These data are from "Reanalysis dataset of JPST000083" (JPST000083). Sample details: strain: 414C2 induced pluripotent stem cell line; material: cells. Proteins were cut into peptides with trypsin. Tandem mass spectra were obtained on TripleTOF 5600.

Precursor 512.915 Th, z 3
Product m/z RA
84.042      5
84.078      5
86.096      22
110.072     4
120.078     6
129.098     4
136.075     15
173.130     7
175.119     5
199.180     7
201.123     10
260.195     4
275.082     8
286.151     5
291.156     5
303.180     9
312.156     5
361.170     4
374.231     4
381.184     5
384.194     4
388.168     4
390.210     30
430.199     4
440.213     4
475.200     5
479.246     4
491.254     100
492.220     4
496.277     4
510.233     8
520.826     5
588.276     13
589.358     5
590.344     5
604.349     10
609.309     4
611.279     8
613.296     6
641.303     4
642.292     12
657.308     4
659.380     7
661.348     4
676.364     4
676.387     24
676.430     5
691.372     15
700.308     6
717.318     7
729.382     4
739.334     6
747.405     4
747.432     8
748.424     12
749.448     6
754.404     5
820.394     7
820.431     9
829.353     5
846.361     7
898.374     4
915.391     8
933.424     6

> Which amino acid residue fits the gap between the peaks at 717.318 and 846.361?
The distance between the peaks is 129.043, which fits the residue mass of glutamate (E), 129.043.

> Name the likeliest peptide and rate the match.
SLC(cam)NLEESITSAGR
Reliability: almost certain

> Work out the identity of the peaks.
175.119 = y1; 303.180 = y3; 390.210 = y4; 491.254 = y5; 604.349 = y6; 691.372 = y7; 820.431 = y8; 201.123 = b2; 475.200 = b4; 588.276 = b5; 717.318 = b6; 846.361 = b7; 286.151 = y3-NH3; 700.308 = b6-NH3; 829.353 = b7-NH3; 915.391 = b8-H2O; 173.130 = a2; 275.082 = internal C(cam)N; 86.096 = imm L/I

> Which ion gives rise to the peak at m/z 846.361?
m/z 846.361 = b7; the first 7 residues (SLCNLEE), charge 1+.